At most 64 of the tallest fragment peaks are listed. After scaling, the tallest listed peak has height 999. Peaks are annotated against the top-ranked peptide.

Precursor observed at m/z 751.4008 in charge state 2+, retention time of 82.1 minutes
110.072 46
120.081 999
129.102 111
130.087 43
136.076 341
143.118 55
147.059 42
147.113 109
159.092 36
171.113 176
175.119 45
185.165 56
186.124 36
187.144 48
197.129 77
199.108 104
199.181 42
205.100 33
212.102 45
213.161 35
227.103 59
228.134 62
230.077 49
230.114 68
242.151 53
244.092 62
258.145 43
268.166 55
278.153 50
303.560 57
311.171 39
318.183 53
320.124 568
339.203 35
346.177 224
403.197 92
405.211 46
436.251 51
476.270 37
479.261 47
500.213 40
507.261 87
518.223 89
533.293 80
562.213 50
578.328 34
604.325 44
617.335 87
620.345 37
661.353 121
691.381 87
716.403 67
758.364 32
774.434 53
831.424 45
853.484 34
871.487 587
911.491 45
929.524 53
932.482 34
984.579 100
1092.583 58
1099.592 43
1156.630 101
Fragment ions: [(120.081, "imm F"), (129.102, "y(1)-H2O"), (130.087, "y(1)-NH3"), (147.113, "y(1)"), (171.113, "a(2)"), (199.108, "b(2)"), (212.102, "int AGT-H2O"), (230.114, "int AGT"), (242.151, "int LGA"), (258.145, "y(2)-H2O"), (268.166, "int PLG"), (318.183, "a(3)"), (320.124, "int FGD"), (339.203, "int PLGA"), (346.177, "b(3)"), (403.197, "b(4)"), (436.251, "y(9)++"), (476.270, "y(4)"), (500.213, "b(5)-H2O"), (518.223, "b(5)"), (533.293, "y(5)"), (604.325, "y(6)"), (661.353, "y(7)"), (774.434, "y(8)"), (853.484, "y(9)-H2O"), (871.487, "y(9)"), (984.579, "y(10)"), (1099.592, "y(11)"), (1156.630, "y(12)")]
ID: [+27.9949]-AVFGDLPLGAGTVEK
Chance of being right: 0.80
Lower-ranked matches: anything else, probability 0.20
Observed mass: 1500.787 Da

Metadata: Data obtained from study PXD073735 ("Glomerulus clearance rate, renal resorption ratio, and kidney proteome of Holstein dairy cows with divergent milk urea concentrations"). This one is from Bos taurus. Conditions of this sample: strain: German Holstein; material: kidney cortex and medulla; medium: total mixed ration, 15% crude protein. The sample was digested using trypsin. The experiment used Q Exactive HF as its mass spectrometer.